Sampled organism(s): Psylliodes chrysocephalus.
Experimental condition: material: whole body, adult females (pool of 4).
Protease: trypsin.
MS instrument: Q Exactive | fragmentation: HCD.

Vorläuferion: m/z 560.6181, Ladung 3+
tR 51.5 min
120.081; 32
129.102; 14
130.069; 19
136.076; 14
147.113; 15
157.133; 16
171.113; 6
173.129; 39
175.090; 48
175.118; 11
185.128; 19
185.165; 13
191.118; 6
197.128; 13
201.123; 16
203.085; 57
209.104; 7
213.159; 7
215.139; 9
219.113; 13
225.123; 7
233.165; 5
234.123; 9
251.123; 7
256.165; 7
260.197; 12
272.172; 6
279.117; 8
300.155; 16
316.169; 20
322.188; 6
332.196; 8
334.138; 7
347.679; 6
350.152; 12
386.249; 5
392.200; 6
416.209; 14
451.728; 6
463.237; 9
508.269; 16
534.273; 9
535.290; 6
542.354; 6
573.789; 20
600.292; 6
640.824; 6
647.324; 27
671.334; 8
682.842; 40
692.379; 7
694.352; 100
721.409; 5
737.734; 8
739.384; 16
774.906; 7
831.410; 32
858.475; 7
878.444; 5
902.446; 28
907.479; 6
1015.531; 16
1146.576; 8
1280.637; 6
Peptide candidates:
1. MAIAFMLAHPYGTTR (confidence 99%)
Formula: C76H118N20O19S2 | Calculated mass: 1678.8324 Da | Precursor error: +0.1 ppm | Protein match: Alpha-amylase (PSYICH_LOCUS12704, A0A9P0GIJ6) | Location: 320-334 | Precursor neutral mass: 1678.832 Da
Ion assignments: [(694.352, "y6"), (203.085, "b2"), (175.090, "a2"), (682.842, "y12(2+)"), (831.410, "y7"), (120.081, "immonium F"), (902.446, "y8"), (647.324, "y11(2+)"), (316.169, "b3"), (573.789, "y10(2+)"), (185.128, "int AI"), (1015.531, "y9"), (157.133, "int AI-CO"), (508.269, "y9(2+)"), (739.384, "y13(2+)"), (416.209, "y7(2+)"), (136.076, "immonium Y"), (219.113, "int AF"), (350.152, "int AFM"), (175.118, "y1"), (463.237, "int IAFM"), (534.273, "b5"), (279.117, "int FM"), (332.196, "int IAF"), (1146.576, "y10"), (774.906, "y14(2+)"), (251.123, "int FM-CO"), (209.104, "int AH"), (256.165, "int AIA"), (451.728, "y8(2+)"), (392.200, "int FML"), (191.118, "int AF-CO"), (347.679, "y6(2+)"), (322.188, "int LAH")]